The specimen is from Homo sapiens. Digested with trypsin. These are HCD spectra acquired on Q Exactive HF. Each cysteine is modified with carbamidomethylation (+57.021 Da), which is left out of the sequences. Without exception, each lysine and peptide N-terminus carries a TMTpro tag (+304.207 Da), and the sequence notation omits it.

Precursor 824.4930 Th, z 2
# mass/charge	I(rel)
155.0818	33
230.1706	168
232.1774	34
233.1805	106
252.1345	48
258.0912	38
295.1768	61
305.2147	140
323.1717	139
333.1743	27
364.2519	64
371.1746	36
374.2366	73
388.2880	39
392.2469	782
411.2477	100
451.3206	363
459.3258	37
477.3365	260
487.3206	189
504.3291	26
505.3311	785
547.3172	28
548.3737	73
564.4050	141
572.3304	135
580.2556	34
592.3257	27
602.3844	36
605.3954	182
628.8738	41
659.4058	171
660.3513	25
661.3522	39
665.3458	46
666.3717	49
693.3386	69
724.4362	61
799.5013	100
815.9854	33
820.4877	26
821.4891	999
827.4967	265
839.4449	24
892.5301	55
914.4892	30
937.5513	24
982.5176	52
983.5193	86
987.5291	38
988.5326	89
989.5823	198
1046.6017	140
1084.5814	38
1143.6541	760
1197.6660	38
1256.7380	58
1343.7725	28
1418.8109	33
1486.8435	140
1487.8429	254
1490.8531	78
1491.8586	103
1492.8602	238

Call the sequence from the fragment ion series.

Neutral precursor mass: 1646.971 Da, from m/z 824.4930 at charge 2+.

y series | from C-terminus | start H2O + H+ (19.018):
y1 451.3206: +432.3028 = K(+304.21)
y2 564.4050: +113.0844 = L/I
y3 724.4362: +160.0312 = C(+57.02)
y4 821.4891: +97.0529 = P
y5 892.5301: +71.0410 = A
y6 989.5823: +97.0522 = P
y7 1046.6017: +57.0194 = G
y8 1143.6541: +97.0524 = P
y9 1256.7380: +113.0839 = L/I
Step from the final y ion to the whole peptide (MH+): 391.24 = S with the terminal +304.21

b series, N-terminal residue first, counted from a proton (1.007):
b1 392.2469: +391.2396 = S with the terminal +304.21
b2 505.3311: +113.0842 = L/I
b3 602.3844: +97.0533 = P
b4 659.4058: +57.0214 = G
b6 827.4967: +168.0909 = a gap (could be A + P, in either order)
b8 1084.5814: +257.0847 = a gap (could be C(+57.02) + P, or E + Q, in either order)
b9 1197.6660: +113.0846 = L/I
Between the last b ion and the whole peptide (MH+ - H2O): 432.30 = K(+304.21)

Peptide match SLPGPAPCLK; calc. mass 1646.967 Da. Caveat: nothing in these steps tells L from I.

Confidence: 99%
Fragment matches: {"y1": 451.3206, "y2": 564.4050, "y3": 724.4362, "y4": 821.4891, "y5": 892.5301, "y6": 989.5823, "y7": 1046.6017, "y8": 1143.6541, "y8^2": 572.3304, "y9": 1256.7380, "y9^2": 628.8738, "b1": 392.2469, "b2": 505.3311, "b3": 602.3844, "b4": 659.4058, "b6": 827.4967, "b8": 1084.5814, "b9": 1197.6660, "b2-H2O": 487.3206, "a1": 364.2519, "a2": 477.3365, "a6": 799.5013, "precursor-NH3^2": 815.9854, "internal-PG": 155.0818, "internal-PGP": 252.1345, "internal-PC": 258.0912, "internal-PGPA": 323.1717, "internal-PCL": 371.1746, "internal-PGPAPC": 580.2556, "whole tag": 305.2147}